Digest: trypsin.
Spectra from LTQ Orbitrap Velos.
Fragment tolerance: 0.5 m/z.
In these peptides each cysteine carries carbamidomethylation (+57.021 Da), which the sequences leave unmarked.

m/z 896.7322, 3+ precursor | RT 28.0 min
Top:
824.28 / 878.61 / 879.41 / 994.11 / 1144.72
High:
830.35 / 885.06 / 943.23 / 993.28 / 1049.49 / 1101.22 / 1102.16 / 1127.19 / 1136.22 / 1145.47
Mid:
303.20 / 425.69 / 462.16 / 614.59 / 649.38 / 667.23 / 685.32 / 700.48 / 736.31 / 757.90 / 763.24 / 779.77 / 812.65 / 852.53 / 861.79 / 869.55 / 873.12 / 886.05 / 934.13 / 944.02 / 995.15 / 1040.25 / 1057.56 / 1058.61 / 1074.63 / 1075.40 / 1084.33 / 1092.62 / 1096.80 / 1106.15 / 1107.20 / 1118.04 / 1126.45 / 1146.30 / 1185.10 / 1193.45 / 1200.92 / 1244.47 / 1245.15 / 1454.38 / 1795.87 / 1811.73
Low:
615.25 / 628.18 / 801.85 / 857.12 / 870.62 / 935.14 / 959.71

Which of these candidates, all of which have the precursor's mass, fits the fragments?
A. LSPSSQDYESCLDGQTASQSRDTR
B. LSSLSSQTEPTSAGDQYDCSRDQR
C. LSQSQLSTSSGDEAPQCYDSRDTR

B, that is, LSSLSSQTEPTSAGDQYDCSRDQR. Count of matched b and y ions: 3 for A, 14 for B and 4 for C.

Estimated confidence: 99%
Peaks accounted for: 878.61 [y15(2+)], 1144.72 [y20(2+)], 1101.22 [y19(2+)], 1136.22 [b21(2+)], 993.28 [y17(2+)], 1127.19 [b21-18(2+)], 943.23 [y16(2+)], 934.13 [y16-18(2+) or b18(2+)], 1057.56 [y18(2+)], 1200.92 [y21(2+)], 700.48 [y11(2+)], 779.77 [y13(2+)], 1193.45 [b22(2+)], 614.59 [y9(2+)], 869.55 [y15-18(2+)], 685.32 [b7-18], 303.20 [y2], 1244.47 [y22(2+)]